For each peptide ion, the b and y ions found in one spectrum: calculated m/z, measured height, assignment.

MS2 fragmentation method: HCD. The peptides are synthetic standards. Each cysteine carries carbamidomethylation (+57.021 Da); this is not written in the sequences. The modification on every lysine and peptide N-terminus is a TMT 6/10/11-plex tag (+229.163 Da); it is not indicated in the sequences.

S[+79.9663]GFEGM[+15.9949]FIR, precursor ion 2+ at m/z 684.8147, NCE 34
  175.119:1000 y1
  288.203:160 y2
  397.169:430 b1
  435.271:130 y3
  454.190:40 b2
  601.258:160 b3
  639.328:240 y5
  730.301:190 b4
  768.371:60 y6
  787.323:180 b5
  934.358:120 b6
  972.461:110 y8
  1081.426:60 b7
  1194.510:30 b8

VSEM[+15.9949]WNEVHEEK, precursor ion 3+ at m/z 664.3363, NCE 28
  329.239:50 b1
  376.276:250 y1
  386.214:1000 y4(2+)
  416.271:20 b2
  435.748:310 y5(2+)
  500.269:60 y6(2+)
  505.318:440 y2
  545.313:110 b3
  557.291:40 y7(2+)
  634.361:750 y3
  650.330:50 y8(2+)
  679.324:210 b9(2+)
  692.349:220 b4
  743.845:110 b10(2+)
  771.420:660 y4
  808.367:30 b11(2+)
  831.885:20 y11(2+)
  870.488:70 y5
  878.428:70 b5
  992.471:50 b6
  1121.513:140 b7
  1220.582:100 b8

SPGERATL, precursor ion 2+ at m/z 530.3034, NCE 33
  132.102:110 y1
  233.150:340 y2
  317.202:1000 b1
  372.206:40 y7(2+)
  378.714:840 b5(2+)
  414.232:190 b6(2+)
  460.288:300 y4
  464.756:490 b7(2+)
  471.276:120 b3
  589.330:20 y5
  600.319:390 b4
  646.352:40 y6
  743.405:930 y7

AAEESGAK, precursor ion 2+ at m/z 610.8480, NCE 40
  301.207:970 b1
  372.244:590 b2
  376.276:1000 y1
  447.313:300 y2
  501.287:710 b3
  504.334:530 y3
  591.366:720 y4
  630.330:690 b4
  717.362:350 b5
  720.409:470 y5
  774.383:320 b6
  845.420:300 b7
  849.452:510 y6
  920.489:560 y7

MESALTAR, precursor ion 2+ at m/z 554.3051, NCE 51
  175.119:1000 y1
  246.156:190 y2
  347.204:60 y3
  361.211:250 b1
  374.203:10 y7(2+)
  460.288:30 y4
  490.253:470 b2
  531.325:30 y5
  577.285:770 b3
  618.357:80 y6
  648.322:470 b4
  747.400:40 y7
  761.406:70 b5